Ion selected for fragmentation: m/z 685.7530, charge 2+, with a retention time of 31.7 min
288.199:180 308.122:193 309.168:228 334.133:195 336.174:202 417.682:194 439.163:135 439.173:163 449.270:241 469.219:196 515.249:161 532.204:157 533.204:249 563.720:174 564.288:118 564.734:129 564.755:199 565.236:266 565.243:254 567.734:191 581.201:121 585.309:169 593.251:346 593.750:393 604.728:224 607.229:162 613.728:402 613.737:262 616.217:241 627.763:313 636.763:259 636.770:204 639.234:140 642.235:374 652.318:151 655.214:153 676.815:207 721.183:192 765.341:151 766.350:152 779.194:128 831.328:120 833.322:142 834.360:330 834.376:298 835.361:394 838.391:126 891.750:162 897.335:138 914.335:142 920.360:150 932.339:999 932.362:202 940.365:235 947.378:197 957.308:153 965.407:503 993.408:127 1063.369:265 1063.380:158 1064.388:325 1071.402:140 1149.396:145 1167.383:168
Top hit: SGYMS[Phospho]DSDLMGK - likely; SGYMSDS[Phospho]DLMGK - unlikely
From protein: Neuron navigator 1 (NAV1, Q8NEY1)
Location: 387-398
Taxon: Homo sapiens
Marked peaks for the leading candidate: 308.12 is b3, 417.68 is y8-H3PO4²⁺, 439.16 is b4, 564.73 is y10-H3PO4²⁺, 593.25 is y11-H3PO4²⁺, 593.75 is y11-H3PO4²⁺ isotope, 613.73 is y10²⁺, 636.76 is prec-H3PO4²⁺, 642.24 is y11²⁺, 721.18 is b6, 765.34 is y7, 834.36 is y8-H3PO4, 914.34 is y8-H2O, 932.34 is y8, 965.41 is y9-H3PO4, 1063.38 is y9

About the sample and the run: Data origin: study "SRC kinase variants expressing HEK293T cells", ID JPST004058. The biological material was derived from Homo sapiens. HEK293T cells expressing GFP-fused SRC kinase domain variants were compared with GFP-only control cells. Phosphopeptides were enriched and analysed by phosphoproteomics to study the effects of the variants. The protease here was trypsin.